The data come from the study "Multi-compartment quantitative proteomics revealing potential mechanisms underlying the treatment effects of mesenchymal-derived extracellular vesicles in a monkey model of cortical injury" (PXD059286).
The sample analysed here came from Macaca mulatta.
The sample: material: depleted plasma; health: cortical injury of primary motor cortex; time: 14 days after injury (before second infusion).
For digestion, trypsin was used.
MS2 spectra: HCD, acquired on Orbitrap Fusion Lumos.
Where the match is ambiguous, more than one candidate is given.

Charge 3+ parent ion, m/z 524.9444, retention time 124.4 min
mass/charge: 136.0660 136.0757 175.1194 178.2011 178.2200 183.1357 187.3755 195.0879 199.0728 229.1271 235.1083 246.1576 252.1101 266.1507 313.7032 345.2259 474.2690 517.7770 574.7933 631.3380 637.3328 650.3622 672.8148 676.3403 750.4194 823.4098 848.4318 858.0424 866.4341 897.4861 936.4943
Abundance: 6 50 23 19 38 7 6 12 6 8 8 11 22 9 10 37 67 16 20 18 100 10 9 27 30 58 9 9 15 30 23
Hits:
1) (-18.01)-ESLLNHFLYEVAR: favoured, 70%
Observed mass: 1571.811 Da
Ions assigned: 175.1194 (y1) | 246.1576 (y2) | 345.2259 (y3) | 474.2690 (y4) | 637.3328 (y5) | 750.4194 (y6) | 897.4861 (y7) | 517.7770 (y8²⁺) | 574.7933 (y9²⁺) | 631.3380 (y10²⁺) | 199.0728 (b2) | 676.3403 (b6) | 823.4098 (b7) | 936.4943 (b8) | 229.1271 (y2-NH3) | 252.1101 (int NH) | 136.0757 (immonium Y)